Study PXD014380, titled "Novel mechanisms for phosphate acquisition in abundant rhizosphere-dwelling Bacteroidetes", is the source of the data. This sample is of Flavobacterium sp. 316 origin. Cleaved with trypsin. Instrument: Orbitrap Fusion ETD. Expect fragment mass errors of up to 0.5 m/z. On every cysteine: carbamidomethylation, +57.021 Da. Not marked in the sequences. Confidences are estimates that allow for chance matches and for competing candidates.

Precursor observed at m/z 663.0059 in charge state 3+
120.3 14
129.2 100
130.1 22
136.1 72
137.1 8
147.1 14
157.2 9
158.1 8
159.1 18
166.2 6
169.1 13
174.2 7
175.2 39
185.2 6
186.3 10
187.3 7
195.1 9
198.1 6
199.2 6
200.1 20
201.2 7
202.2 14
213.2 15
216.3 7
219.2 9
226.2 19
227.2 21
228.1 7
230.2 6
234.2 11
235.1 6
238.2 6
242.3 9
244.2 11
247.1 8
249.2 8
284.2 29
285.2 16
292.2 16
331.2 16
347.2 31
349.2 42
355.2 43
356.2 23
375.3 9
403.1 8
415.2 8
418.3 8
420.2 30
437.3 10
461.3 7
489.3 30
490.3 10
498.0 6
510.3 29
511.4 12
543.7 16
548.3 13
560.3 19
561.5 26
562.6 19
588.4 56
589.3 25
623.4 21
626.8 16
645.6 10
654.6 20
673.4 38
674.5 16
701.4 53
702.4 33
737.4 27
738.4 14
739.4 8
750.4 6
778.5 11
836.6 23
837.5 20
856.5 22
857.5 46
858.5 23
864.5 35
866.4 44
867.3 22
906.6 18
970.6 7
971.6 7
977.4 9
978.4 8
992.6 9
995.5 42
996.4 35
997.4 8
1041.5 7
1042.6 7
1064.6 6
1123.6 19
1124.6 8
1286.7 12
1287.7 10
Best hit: no peptide assigned
Measured neutral mass: 1985.996 Da